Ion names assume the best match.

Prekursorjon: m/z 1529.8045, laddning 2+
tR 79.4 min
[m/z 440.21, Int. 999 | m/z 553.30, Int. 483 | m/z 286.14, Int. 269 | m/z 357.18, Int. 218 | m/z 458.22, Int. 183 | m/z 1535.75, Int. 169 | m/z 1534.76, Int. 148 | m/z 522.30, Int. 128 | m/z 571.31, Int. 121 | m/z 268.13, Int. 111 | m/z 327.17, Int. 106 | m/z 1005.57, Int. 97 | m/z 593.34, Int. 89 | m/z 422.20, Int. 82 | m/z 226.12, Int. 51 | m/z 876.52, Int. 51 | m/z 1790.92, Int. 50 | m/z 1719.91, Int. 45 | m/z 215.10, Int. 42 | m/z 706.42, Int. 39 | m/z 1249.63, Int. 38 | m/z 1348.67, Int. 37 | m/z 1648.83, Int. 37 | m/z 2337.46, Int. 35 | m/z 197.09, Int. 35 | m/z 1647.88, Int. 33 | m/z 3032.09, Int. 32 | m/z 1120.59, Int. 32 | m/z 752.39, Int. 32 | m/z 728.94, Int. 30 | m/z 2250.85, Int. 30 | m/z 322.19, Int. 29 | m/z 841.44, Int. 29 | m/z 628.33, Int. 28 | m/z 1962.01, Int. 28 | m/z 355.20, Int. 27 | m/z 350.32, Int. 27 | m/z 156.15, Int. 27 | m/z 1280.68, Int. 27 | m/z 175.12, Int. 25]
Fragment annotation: y1 175.12 | y2 322.19 | y4 522.30 | y5 593.34 | y6 706.42 | y8 876.52 | y9 1005.57 | y10 1120.59 | y11 1249.63 | y14 1534.76 | y15 1647.88 | y19 1962.01 | b2 215.10 | b3 286.14 | b4 357.18 | b5 458.22 | b6 571.31 | b2-H2O 197.09 | b3-H2O 268.13 | b5-H2O 440.21 | b6-H2O 553.30 | int. PSVA 355.20 | y14 13C 1535.75
Rank 1: (ac)-ATAATIPSVATATAAALGEVEDEGLLASLFR 0.99
Mods: acetylation on the N-terminus | Explained intensity: 83% | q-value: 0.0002 | Measured neutral mass: 3057.594 Da | Residues whose order the peaks leave open: A1-T2, P7-A12, T13-A16, G18-V20, G24-L25, S28-L29

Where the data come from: Organism: Homo sapiens. Sample conditions: run type: fraction series; material: kidney cortex biopsy, pooled; fraction: gel slice 11. Digestion enzyme: trypsin. Spectra were acquired on Q Exactive HF.